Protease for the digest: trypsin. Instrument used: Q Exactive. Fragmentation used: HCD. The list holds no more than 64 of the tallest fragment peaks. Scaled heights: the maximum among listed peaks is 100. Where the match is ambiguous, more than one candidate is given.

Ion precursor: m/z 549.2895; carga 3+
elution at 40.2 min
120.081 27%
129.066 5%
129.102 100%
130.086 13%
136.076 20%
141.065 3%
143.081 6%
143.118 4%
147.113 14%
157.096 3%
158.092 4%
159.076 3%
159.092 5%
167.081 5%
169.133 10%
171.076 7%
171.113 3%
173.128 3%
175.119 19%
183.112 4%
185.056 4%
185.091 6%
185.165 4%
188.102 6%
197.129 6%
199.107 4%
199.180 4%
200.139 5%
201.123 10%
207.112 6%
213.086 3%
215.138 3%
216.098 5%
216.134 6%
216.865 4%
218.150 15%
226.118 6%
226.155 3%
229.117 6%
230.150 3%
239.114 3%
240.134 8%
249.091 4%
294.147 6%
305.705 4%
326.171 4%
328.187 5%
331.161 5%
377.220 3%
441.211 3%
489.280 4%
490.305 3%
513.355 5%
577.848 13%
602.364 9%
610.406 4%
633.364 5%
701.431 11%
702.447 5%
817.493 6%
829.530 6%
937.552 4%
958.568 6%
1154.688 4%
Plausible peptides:
1. NTM[+15.9949]EPVEKVLRDAK [99%]
Elemental formula: C69H120N20O24S | Theoretical neutral mass: 1644.8505 Da | Explained intensity: 46% | Backbone bonds with an ion: 9 of 13 | Order not fixed by the main ion series: N1-T2, M3-E4, P5-V6, R11-D12
Marked peaks:
120.081 27% none
129.066 5% none
129.102 100% y1-18
130.086 13% y1-17
136.076 20% none
141.065 3% none
143.081 6% none
143.118 4% none
147.113 14% y1
157.096 3% none
158.092 4% none
159.076 3% none
159.092 5% none
167.081 5% none
169.133 10% none
171.076 7% none
171.113 3% none
173.128 3% none
175.119 19% none
183.112 4% none
185.056 4% none
185.091 6% none
185.165 4% none
188.102 6% a2
197.129 6% none
199.107 4% none
199.180 4% none
200.139 5% y2-18
201.123 10% y2-17
207.112 6% none
213.086 3% none
215.138 3% none
216.098 5% b2
216.134 6% none
216.865 4% none
218.150 15% y2
226.118 6% none
226.155 3% none
229.117 6% none
230.150 3% none
239.114 3% none
240.134 8% none
249.091 4% none
294.147 6% none
305.705 4% none
326.171 4% internal EPV
328.187 5% none
331.161 5% none
377.220 3% none
441.211 3% none
489.280 4% y4
490.305 3% none
513.355 5% none
577.848 13% y10^2+
602.364 9% y5
610.406 4% none
633.364 5% y11-18^2+
701.431 11% y6
702.447 5% none
817.493 6% none
829.530 6% y7
937.552 4% none
958.568 6% y8
1154.688 4% y10